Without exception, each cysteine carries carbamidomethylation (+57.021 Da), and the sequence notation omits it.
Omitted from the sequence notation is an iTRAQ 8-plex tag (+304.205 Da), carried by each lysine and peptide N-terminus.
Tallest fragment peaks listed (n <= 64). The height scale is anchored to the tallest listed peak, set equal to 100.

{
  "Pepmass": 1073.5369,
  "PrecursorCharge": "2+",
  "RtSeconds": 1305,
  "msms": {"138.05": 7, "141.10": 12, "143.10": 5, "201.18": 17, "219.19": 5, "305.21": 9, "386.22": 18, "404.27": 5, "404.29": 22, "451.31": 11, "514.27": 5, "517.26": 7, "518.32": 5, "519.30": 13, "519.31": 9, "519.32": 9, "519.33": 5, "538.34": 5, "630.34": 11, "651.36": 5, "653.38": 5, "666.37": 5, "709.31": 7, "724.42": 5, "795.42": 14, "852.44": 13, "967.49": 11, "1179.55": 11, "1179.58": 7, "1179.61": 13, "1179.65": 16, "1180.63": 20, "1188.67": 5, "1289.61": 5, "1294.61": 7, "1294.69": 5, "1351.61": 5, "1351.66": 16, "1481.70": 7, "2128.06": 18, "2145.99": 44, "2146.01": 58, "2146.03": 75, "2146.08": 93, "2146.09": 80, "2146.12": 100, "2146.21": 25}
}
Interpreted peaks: 386.22 is y3 +PNR, 517.26 is y4 +M, 630.34 is y5 +L, 1179.61 is y12, 1294.61 is y13 +N(+0.98), 1351.66 is y14 +G, 404.29 is b1 +V, 519.31 is b2 +D, 666.37 is b3 +F, 795.42 is b4 +E, 852.44 is b5 +G, 1289.61 is b10, 2146.08 is parent
Assignment: VDFEGN(+0.98)GGHAGAVLMPNR
Match confidence: 98%
Modifications: deamidation on N6
Molecular formula: C85[13C]7H144N27[15N]O29S
Mass error: +0.6 ppm
Share of listed intensity explained: 27%
Bond coverage: 10 of 17
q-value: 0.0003
Observed mass: 2145.059 Da

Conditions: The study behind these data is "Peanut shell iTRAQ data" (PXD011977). Derived from Arachis hypogaea. Experimental condition: run type: fraction series; material: shell; extract: high-pH reversed-phase peptide fraction; itraq channels: mixed treatment conditions. Digest: trypsin. The instrument in this experiment was TripleTOF 5600.